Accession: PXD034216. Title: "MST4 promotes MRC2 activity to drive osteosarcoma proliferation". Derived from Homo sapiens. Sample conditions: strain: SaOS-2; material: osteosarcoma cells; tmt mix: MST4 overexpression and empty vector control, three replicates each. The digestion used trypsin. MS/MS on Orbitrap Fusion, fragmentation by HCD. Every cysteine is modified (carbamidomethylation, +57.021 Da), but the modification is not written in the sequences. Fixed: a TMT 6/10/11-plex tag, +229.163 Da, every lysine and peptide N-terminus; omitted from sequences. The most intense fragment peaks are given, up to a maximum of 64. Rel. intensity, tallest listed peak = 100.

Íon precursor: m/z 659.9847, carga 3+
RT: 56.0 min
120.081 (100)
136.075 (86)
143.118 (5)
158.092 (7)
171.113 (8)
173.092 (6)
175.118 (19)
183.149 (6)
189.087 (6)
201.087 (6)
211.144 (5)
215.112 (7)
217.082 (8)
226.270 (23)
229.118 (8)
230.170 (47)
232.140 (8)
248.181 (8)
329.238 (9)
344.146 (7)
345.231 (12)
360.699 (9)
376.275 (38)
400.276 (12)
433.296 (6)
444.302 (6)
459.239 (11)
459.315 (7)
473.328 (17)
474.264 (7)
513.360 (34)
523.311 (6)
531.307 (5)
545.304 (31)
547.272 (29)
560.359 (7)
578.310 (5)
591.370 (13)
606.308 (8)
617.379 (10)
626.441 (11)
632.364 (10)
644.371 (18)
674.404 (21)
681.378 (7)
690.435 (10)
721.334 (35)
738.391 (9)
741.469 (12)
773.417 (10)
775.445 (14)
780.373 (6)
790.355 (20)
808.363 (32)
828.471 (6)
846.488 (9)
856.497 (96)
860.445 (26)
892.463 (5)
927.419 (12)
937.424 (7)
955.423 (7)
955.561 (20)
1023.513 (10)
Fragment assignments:
ion	m/z
imm(F)	120.08
imm(Y)	136.08
internal VA-28	143.12
y1-17	158.09
internal VA	171.11
internal AE-28	173.09
y1	175.12
internal SE-28	189.09
internal AE	201.09
y2-17	215.11
internal SE	217.08
internal EV	229.12
intact tag	230.17
y2	232.14
b2	459.24
y4	474.26
y5	545.30
a3	578.31
b3	606.31
y6	644.37
b4	721.33
y7	773.42
a5	780.37
b5-18	790.36
b5	808.36
y8	860.45
b6-18	937.42
b6	955.42
y9	1023.51
Peptide: DNFDSFYSEVAELGR
How sure: confident, 99%
Alternatives: none in contention
PTMs: only the fixed ones
Theoretical neutral mass: 1976.9319 Da
Precursor error: +0.2 ppm
Matched intensity: 52%
Bonds covered: 12 of 14
Observed mass: 1976.932 Da
Residues whose order the peaks leave open: D1-N2, E12-L13